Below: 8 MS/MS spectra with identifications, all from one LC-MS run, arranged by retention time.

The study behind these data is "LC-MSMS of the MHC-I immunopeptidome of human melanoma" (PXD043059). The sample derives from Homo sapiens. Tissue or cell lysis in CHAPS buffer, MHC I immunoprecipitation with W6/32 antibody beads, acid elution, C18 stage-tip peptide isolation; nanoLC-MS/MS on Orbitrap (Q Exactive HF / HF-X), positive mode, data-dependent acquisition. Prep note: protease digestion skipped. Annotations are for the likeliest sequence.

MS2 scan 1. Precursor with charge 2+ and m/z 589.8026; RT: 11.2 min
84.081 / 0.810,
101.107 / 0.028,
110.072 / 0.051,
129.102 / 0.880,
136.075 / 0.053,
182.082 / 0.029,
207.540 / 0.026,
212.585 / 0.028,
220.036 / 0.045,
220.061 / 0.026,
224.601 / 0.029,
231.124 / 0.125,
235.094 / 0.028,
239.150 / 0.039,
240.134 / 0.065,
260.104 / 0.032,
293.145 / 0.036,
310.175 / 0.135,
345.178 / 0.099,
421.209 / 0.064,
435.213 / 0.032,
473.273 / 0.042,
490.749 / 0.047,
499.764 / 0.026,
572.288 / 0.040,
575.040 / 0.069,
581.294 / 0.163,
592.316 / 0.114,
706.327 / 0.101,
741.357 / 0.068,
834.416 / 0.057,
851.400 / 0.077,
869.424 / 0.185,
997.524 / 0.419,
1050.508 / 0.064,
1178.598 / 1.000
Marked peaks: 182.082 y1 +Y; 310.175 y2 +K; 706.327 y5 +HMQ; 834.416 y6 +K; 1050.508 y8 +TD; 345.178 b3 +KTD; 473.273 b4 +K; 741.357 b6 +HM; 869.424 b7 +Q; 435.213 b7^2+; 997.524 b8 +K; 293.145 y2-NH3; 421.209 y3-NH3; 592.316 b5-H2O; 490.749 b8-NH3^2+; 101.107 a1; 581.294 parent-NH3^2+; 1178.598 parent; 84.081 immonium K-NH3; 110.072 immonium H; 136.075 immonium Y
Peptide call: KTDKHMQKY
Est. probability: 99%
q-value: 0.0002

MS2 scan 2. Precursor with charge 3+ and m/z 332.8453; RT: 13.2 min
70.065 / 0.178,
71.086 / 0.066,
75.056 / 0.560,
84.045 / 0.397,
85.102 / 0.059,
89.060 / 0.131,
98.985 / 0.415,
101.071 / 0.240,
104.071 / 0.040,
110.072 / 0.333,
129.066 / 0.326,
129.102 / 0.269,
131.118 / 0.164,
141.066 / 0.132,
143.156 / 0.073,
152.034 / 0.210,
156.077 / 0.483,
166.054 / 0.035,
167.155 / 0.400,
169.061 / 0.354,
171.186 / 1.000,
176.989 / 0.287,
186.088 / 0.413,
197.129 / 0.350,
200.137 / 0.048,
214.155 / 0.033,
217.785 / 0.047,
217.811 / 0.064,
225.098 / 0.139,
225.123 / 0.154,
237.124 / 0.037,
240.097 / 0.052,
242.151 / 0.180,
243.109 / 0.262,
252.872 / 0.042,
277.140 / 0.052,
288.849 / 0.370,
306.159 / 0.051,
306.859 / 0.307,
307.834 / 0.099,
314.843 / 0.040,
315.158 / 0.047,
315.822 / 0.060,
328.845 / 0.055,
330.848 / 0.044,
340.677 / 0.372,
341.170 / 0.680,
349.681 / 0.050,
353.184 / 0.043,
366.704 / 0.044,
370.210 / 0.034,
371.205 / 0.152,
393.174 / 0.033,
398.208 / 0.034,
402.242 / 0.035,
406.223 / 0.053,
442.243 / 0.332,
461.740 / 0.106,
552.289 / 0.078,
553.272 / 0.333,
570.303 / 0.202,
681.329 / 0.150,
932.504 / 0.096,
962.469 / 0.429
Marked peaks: 156.077 y1 +H; 243.109 y2 +S; 371.205 y3 +K; 442.243 y4 +A; 570.303 y5 +Q; 349.681 y6^2+ +Q; 406.223 y7^2+ +I; 186.088 b2 +GQ; 225.098 y2-H2O; 552.289 y5-H2O; 553.272 y5-NH3; 277.140 y5-NH3^2+; 681.329 y6-NH3; 340.677 y6-H2O^2+; 341.170 y6-NH3^2+; 461.740 y8-NH3^2+; 169.061 b2-NH3; 370.210 QIQ internal; 84.045 immonium Q-NH3; 101.071 immonium Q; 110.072 immonium H
Peptide call: GQIQQAKSH
Est. probability: 99%
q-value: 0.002

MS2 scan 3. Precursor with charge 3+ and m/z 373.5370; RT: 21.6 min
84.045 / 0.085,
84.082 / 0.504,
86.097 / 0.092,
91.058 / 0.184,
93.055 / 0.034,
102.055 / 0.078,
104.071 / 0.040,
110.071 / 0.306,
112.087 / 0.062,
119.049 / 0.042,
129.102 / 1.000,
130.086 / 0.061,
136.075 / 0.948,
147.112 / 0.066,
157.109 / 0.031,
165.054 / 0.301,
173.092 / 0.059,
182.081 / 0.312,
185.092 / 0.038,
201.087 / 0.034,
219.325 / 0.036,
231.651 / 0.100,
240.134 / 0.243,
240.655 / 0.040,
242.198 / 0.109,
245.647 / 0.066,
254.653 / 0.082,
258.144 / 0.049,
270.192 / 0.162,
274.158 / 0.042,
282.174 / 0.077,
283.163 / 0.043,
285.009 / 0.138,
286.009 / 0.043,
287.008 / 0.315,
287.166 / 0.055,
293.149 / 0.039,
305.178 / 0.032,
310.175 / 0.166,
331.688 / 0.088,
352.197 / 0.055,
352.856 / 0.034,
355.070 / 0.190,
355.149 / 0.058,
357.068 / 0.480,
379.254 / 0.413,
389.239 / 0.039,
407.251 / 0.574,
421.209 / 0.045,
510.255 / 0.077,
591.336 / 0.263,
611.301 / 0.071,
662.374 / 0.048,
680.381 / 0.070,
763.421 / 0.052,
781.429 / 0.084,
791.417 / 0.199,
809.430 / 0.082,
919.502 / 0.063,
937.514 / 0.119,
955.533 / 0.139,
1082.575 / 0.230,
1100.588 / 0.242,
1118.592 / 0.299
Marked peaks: 182.081 y1 +Y; 310.175 y2 +K; 510.255 y4 +AE; 611.301 y5 +T; 270.192 b2 +RI; 407.251 b3 +H; 254.653 b4^2+ +T; 305.178 b5^2+ +T; 680.381 b6 +A; 809.430 b7 +E; 937.514 b8 +K; 293.149 y2-NH3; 421.209 y3-H2O; 389.239 b3-H2O; 245.647 b4-H2O^2+; 591.336 b5-H2O; 662.374 b6-H2O; 331.688 b6-H2O^2+; 791.417 b7-H2O; 919.502 b8-H2O; 242.198 a2; 379.254 a3; 781.429 a7; 1118.592 parent; 173.092 TA internal; 201.087 AE internal; 240.134 EK-H2O internal; 258.144 EK internal; 352.197 IHT internal; 84.045 immonium E-H2O; 84.082 immonium K-NH3; 86.097 immonium L/I; 102.055 immonium E; 110.071 immonium H; 112.087 immonium R-NH3; 136.075 immonium Y
Peptide call: RIHTTAEKY
Est. probability: 99%
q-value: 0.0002

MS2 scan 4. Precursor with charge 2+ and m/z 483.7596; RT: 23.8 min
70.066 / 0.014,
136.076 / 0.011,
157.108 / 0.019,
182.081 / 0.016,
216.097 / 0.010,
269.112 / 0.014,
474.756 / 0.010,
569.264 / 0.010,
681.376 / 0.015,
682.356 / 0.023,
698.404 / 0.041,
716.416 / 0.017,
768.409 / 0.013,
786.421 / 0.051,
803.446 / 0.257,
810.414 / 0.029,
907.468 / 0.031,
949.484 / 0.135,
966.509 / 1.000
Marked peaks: 182.081 y1 +Y; 269.112 y2 +S; 569.264 y5 +GSR; 682.356 y6 +I; 810.414 y7 +Q; 698.404 b6; 681.376 b6-NH3; 768.409 b7-NH3; 474.756 parent-H2O^2+; 966.509 parent; 136.076 immonium Y
Peptide call: RQIGSRSY
Est. probability: 90%
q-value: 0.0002

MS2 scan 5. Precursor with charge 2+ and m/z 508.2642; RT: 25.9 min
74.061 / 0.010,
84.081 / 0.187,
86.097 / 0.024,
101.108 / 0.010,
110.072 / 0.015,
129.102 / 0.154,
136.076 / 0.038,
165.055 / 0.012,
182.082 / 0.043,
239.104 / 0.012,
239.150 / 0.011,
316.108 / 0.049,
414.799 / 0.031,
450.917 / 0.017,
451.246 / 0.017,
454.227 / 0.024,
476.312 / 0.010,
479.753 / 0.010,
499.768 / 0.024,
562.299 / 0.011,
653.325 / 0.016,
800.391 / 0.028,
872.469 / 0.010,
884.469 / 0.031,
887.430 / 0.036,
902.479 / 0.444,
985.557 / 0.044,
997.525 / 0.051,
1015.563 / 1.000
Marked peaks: 182.082 y1 +Y; 239.104 y2 +G; 454.227 y4 +KS; 653.325 y6 +AQ; 800.391 y7 +F; 887.430 y8 +S; 562.299 b5; 101.108 a1; 84.081 immonium K-NH3; 136.076 immonium Y
Peptide call: KSFAQKSGY
Est. probability: 90%
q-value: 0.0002

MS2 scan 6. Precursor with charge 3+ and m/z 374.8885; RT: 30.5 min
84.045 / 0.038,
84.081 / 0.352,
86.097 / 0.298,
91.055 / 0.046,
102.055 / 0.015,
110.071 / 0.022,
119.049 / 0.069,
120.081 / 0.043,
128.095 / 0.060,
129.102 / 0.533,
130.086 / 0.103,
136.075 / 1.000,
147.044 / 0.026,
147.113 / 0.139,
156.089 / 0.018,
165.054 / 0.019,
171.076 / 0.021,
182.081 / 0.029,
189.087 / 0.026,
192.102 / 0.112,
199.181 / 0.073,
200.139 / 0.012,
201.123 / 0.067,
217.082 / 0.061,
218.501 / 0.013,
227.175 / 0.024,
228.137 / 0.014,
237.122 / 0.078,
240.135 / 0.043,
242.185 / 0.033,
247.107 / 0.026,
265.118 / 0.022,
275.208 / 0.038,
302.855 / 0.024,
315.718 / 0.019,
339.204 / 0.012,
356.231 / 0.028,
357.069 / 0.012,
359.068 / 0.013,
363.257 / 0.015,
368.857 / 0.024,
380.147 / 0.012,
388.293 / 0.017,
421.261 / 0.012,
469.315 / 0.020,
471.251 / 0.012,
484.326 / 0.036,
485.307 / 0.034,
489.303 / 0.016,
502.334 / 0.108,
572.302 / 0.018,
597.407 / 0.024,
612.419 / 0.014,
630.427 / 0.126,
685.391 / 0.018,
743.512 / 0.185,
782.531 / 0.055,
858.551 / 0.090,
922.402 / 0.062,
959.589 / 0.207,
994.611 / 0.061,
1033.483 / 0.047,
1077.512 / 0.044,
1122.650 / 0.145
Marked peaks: 147.113 y1 +K; 275.208 y2 +K; 388.293 y3 +L; 502.334 y4 +N; 630.427 y5 +K; 315.718 y5^2+; 743.512 y6 +I; 858.551 y7 +D; 959.589 y8 +T; 265.118 b2 +YT; 380.147 b3 +D; 129.102 y1-H2O; 130.086 y1-NH3; 484.326 y4-H2O; 485.307 y4-NH3; 421.261 y7-NH3^2+; 247.107 b2-H2O; 237.122 a2; 1122.650 parent; 189.087 TD-CO internal; 217.082 TD internal; 242.185 IK internal; 356.231 IKN internal; 469.315 IKNL internal; 84.081 immonium K-NH3; 86.097 immonium L/I; 136.075 immonium Y
Peptide call: YTDIKNLKK
Est. probability: 99%
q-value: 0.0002

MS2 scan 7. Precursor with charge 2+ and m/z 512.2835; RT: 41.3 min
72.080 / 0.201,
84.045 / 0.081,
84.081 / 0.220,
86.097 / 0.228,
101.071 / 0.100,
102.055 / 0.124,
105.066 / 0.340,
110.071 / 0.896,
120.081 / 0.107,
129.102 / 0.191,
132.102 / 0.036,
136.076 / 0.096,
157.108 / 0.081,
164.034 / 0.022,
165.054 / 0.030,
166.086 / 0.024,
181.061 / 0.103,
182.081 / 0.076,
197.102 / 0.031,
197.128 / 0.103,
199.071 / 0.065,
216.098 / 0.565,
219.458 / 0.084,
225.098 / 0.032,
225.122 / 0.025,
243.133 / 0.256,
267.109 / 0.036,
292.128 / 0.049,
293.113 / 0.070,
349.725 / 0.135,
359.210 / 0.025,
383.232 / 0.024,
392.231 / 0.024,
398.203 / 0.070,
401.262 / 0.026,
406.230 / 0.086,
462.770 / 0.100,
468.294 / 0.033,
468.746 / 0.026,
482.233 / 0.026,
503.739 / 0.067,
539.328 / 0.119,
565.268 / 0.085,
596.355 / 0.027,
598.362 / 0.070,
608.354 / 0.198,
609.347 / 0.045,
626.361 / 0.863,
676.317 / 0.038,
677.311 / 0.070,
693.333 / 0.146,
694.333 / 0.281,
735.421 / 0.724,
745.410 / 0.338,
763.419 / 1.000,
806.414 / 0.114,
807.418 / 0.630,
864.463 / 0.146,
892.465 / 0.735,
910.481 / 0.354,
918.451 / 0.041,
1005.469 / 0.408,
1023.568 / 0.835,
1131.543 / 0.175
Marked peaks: 132.102 y1 +L; 398.203 y3 +HE; 468.294 b4; 539.328 b5 +A; 626.361 b6 +S; 763.419 b7 +H; 892.465 b8 +E; 243.133 y2-H2O; 608.354 b6-H2O; 745.410 b7-H2O; 598.362 a6; 735.421 a7; 864.463 a8; 383.232 PTIA internal; 84.045 immonium E-H2O; 86.097 immonium L/I; 102.055 immonium E; 110.071 immonium H
Peptide call: RPTIASHEL
Est. probability: 99%
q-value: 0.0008

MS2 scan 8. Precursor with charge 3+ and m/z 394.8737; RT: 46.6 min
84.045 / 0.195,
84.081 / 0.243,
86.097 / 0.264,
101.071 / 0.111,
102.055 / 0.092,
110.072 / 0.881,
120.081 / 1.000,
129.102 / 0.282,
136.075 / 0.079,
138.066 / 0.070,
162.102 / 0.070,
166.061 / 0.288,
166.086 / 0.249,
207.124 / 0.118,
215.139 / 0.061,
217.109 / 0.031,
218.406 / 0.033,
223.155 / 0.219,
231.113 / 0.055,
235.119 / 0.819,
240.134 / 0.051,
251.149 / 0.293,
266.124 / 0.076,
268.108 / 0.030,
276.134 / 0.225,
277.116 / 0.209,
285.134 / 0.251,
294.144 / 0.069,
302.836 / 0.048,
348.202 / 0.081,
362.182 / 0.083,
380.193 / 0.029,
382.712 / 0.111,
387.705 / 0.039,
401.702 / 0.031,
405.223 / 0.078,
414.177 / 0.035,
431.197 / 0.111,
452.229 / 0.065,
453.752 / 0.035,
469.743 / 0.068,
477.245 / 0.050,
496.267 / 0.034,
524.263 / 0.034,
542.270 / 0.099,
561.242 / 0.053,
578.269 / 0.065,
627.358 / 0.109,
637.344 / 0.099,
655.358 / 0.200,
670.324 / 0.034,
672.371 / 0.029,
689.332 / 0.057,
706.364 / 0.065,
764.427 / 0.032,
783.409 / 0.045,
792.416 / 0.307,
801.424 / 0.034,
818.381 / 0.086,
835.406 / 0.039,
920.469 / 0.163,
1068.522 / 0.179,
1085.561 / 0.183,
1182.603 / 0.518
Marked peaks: 166.086 y1 +F; 294.144 y2 +Q; 431.197 y3 +H; 578.269 y4 +F; 706.364 y5 +K; 835.406 y6 +E; 1085.561 y8 +HL; 235.119 b2 +PH; 348.202 b3 +L; 477.245 b4 +E; 276.134 y2-H2O; 277.116 y2-NH3; 414.177 y3-NH3; 561.242 y4-NH3; 689.332 y5-NH3; 818.381 y6-NH3; 1068.522 y8-NH3; 217.109 b2-H2O; 207.124 a2; 1182.603 parent; 223.155 HL-CO internal; 251.149 HL internal; 266.124 HQ internal; 285.134 FH internal; 362.182 HLE-H2O internal; 380.193 HLE internal; 542.270 EKFH internal; 84.045 immonium E-H2O; 84.081 immonium K-NH3; 86.097 immonium L/I; 101.071 immonium Q; 102.055 immonium E; 110.072 immonium H; 120.081 immonium F
Peptide call: PHLEKFHQF
Est. probability: 99%
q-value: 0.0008